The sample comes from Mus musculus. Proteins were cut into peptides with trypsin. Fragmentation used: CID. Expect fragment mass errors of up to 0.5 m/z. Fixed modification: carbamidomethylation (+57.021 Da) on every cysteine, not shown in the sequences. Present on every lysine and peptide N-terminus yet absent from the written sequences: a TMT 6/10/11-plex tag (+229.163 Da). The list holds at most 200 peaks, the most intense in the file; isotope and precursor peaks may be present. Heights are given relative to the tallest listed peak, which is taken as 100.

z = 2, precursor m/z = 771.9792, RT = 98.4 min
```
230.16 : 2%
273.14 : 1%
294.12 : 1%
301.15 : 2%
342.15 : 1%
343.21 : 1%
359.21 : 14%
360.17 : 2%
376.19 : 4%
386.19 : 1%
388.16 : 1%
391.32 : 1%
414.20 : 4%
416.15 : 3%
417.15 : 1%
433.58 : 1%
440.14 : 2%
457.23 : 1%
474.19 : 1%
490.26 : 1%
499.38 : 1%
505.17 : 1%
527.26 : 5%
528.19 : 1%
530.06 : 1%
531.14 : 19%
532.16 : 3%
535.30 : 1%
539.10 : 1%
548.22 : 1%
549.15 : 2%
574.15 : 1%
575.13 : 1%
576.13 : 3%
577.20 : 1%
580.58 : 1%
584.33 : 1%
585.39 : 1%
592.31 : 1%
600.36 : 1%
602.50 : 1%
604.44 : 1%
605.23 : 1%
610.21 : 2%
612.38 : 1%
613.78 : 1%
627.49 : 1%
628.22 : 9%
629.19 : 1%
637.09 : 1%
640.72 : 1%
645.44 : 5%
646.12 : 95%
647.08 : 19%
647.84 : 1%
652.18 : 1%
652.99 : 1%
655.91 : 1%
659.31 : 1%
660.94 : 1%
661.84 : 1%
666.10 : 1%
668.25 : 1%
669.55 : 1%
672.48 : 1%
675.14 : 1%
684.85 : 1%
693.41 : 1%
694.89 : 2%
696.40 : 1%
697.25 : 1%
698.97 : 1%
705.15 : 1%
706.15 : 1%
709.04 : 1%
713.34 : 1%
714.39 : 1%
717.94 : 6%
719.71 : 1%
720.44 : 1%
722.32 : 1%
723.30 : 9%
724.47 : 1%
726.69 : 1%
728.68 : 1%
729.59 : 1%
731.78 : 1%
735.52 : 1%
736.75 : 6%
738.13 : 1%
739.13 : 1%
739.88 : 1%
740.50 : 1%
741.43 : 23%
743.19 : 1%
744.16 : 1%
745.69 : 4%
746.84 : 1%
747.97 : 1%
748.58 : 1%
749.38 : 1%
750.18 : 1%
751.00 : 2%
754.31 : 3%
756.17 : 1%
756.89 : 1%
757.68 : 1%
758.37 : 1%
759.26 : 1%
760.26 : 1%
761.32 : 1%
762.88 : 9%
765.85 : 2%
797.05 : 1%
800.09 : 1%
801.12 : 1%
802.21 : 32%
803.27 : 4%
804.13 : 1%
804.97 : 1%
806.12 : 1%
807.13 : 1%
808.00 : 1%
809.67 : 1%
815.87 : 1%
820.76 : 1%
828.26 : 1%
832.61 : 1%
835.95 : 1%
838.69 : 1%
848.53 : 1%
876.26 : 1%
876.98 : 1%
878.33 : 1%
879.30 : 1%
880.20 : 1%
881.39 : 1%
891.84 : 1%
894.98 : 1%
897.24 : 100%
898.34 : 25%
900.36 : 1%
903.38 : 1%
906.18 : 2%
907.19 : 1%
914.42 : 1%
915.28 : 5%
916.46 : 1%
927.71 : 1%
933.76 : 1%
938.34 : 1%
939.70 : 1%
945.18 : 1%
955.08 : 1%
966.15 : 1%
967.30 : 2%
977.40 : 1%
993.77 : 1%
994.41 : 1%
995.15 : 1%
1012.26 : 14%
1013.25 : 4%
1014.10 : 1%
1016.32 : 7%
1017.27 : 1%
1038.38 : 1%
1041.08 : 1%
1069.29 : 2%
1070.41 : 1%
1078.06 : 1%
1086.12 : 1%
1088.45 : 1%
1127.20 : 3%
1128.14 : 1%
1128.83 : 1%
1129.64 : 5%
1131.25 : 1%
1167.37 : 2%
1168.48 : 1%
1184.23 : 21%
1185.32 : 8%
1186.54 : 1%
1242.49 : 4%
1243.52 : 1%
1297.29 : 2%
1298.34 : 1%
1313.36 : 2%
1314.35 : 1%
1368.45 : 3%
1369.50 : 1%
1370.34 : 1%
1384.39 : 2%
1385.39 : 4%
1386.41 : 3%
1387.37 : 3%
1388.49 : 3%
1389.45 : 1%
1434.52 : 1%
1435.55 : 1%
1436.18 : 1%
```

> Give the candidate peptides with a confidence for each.
ALLTIPEAEK
Probability correct: 99%

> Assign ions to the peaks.
ion	m/z
b1	301.15
y1-NH3	359.21
y1-NH3 M+1	360.17
y1	376.19
b2	414.20
b3	527.26
b3 M+1	528.19
y3	576.13
y3 M+1	577.20
b4-H2O	610.21
b4	628.22
b4 M+1	629.19
b5-H2O	723.30
b5-H2O M+1	724.47
b5	741.43
p-H2O(2+)	762.88
y5	802.21
y5 M+1	803.27
y6	915.28
y6 M+1	916.46
y7	1016.32
y7 M+1	1017.27
y8	1129.64
y9	1242.49
y9 M+1	1243.52

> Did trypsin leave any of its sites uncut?
There are none.

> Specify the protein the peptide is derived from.
Cullin-associated NEDD8-dissociated protein 1 (Cand1, Q6ZQ38), residues 1182 to 1191.

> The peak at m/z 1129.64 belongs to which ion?
The peak at m/z 1129.64 comes from y8, that is, the last 8 residues (LTIPEAEK), charge 1+.